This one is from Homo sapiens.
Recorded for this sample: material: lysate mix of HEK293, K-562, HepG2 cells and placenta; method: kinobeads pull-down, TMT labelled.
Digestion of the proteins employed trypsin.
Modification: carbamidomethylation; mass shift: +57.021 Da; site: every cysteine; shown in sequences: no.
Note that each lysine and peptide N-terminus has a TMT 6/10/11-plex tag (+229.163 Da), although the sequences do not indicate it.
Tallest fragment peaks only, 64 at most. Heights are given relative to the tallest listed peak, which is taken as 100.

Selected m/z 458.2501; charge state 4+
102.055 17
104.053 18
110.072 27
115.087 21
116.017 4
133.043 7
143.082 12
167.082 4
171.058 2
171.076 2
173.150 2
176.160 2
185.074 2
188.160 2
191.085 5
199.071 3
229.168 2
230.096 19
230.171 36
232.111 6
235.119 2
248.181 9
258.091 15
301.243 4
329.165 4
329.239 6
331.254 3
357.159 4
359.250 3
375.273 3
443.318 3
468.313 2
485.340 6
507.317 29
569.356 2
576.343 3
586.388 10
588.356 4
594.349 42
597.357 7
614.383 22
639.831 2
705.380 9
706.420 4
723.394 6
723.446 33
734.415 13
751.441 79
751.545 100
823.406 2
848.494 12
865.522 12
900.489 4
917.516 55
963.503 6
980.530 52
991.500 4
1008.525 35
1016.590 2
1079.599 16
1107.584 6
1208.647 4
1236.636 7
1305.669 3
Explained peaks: immonium E (102.055), immonium M (104.053), immonium H (110.072), immonium C(cam) (133.043), int PC-CO (230.096), tag ion (230.171), int HP (235.119), int PC (258.091), a1 (301.243), b1 (329.239), int PCV (357.159), y1-NH3 (359.250), b2-NH3 (468.313), b2 (485.340), y2 (507.317), y3-H2O (576.343), a3 (586.388), y3 (594.349), b3-NH3 (597.357), b3 (614.383), y4-H2O (705.380), y4 (723.394), a4 (723.446), b4-NH3 (734.415), b4 (751.441), b5 (848.494), a6 (980.530), b6-NH3 (991.500), b6 (1008.525), a7 (1079.599), b7 (1107.584), a8 (1208.647), b8 (1236.636), b9-H2O (1305.669)
First choice: VREHPCVESMK
Match probability: 0.99
Runners-up: n/a
Formula: C72[13C]8H134N20[15N]2O22S2
Calculated mass: 1828.9694 Da
Precursor mass error: +1.1 ppm
Backbone bonds with an ion: 9 of 10
Protein: TGF-beta receptor type-2 (TGFBR2, P37173)
Residues: 478-488
Organism: Homo sapiens
Neutral mass: 1828.971 Da